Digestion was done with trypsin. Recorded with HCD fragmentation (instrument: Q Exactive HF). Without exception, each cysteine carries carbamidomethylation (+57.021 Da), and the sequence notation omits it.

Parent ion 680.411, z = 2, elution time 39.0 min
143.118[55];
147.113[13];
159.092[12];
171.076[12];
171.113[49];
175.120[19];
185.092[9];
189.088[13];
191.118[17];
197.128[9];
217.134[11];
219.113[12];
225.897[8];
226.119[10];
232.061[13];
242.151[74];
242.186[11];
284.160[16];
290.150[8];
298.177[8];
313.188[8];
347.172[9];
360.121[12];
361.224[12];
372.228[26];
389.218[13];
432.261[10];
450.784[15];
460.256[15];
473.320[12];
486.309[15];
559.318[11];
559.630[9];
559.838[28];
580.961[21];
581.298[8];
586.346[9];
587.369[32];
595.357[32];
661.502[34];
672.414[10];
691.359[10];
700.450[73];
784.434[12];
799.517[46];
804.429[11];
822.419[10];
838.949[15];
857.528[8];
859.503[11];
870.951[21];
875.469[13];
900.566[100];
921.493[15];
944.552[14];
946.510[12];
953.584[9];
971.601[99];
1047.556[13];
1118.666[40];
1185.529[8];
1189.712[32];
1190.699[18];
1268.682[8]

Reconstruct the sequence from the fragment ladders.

Precursor m/z = 680.411, charge = 2+, neutral mass = 1358.807 Da.

y-ion series, C-terminus onward, starting at 19.018 (water plus a proton):
y1 175.120: +156.102 = R
y? 473.320: +298.200 = a gap, left open
y? 587.369: +114.049 = N
y? 700.450: +113.081 = L/I
y? 799.517: +99.067 = V
y? 900.566: +101.049 = T
y? 971.601: +71.035 = A
y? 1118.666: +147.065 = F
y? 1189.712: +71.046 = A
Gap between the last y ion and the whole peptide (MH+): 170.10 = a gap, perhaps A + V, or G + L/I

The b ladder begins at 1.007 (a proton) and is read from the N-terminus:
b2 171.113: +170.106 = a gap, perhaps A + V, or G + L/I
b3 242.151: +71.038 = A
b4 389.218: +147.067 = F
b5 460.256: +71.038 = A

These singly charged ions give only part of the sequence: {170.106}AFATVLN{298.200}R. Any L could be I.

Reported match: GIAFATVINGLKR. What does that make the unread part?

- GI: calculated 170.106, observed 170.106
- GLK: calculated 298.200, observed 298.200
Total: 1358.803 Da calculated, 1358.807 Da from the precursor.

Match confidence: 0.99
Peak labels: {"175.120": "y1", "473.320": "y4", "587.369": "y5", "700.450": "y6", "799.517": "y7", "900.566": "y8", "450.784": "y8++", "971.601": "y9", "486.309": "y9++", "1118.666": "y10", "559.838": "y10++", "1189.712": "y11", "595.357": "y11++", "171.113": "b2", "242.151": "b3", "389.218": "b4", "460.256": "b5", "953.584": "y9-H2O", "586.346": "y11-H2O++", "143.118": "a2", "361.224": "a4", "432.261": "a5", "191.118": "AF-CO internal", "219.113": "AF internal", "242.186": "LK internal", "290.150": "AFA internal"}